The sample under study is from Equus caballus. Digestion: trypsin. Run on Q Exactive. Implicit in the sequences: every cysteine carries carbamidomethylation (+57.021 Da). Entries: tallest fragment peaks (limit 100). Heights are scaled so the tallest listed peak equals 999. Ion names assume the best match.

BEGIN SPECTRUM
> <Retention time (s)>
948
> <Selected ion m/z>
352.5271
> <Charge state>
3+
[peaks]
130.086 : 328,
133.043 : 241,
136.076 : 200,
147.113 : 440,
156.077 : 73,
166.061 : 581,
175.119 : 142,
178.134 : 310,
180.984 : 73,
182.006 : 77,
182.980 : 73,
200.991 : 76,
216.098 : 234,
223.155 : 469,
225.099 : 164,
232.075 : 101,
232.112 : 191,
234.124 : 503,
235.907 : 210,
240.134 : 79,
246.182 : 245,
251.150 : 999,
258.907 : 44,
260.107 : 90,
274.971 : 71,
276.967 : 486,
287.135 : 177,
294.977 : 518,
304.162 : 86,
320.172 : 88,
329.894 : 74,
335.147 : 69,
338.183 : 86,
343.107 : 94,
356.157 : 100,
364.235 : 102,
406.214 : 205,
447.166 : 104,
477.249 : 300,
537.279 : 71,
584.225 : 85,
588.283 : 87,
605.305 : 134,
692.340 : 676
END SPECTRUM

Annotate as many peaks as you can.
147.113 is y1 +K; 692.340 is y6; 251.150 is b2 +HL; 364.235 is b3 +L; 240.134 is b4++ +D; 130.086 is y1-NH3; 223.155 is a2; 133.043 is C(cam) immonium

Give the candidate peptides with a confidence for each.
HLLDACKAK
Confidence: 85%
Also possible: something unlisted - 15%

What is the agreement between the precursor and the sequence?
Calculation gives m/z 352.5271, hence an error of +0.1 ppm.